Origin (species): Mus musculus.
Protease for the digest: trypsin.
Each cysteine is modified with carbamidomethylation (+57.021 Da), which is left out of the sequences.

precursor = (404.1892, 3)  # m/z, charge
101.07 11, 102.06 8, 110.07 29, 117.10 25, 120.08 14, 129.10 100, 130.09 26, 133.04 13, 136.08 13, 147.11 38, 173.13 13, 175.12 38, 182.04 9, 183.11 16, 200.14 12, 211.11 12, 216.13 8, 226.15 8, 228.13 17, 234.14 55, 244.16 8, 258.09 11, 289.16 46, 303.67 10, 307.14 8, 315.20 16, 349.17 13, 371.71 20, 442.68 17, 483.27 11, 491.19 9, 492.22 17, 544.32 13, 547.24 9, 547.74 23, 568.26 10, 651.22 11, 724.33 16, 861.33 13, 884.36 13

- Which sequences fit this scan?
  1) VQVCSCKN(+0.98)SK - very high, 99%

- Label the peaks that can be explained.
  m/z 129.10: y1-18
m/z 234.14: y2
m/z 147.11: y1
m/z 130.09: y1-17
m/z 547.74: y9-17^2+
m/z 228.13: b2
m/z 492.22: y8^2+
m/z 442.68: y7^2+
m/z 724.33: y6
m/z 349.17: y3
m/z 133.04: imm C(cam)
m/z 884.36: y7
m/z 211.11: b2-17
m/z 200.14: a2
m/z 101.07: imm Q
m/z 491.19: internal-SCKN(+0.98)
m/z 547.24: y9-18^2+
m/z 216.13: y2-18

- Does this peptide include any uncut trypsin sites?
  Missed cleavages: 1; C-terminal to K7.

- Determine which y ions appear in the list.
  y1, y2, y3, y6, y7 and y8.

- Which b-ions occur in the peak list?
  b2.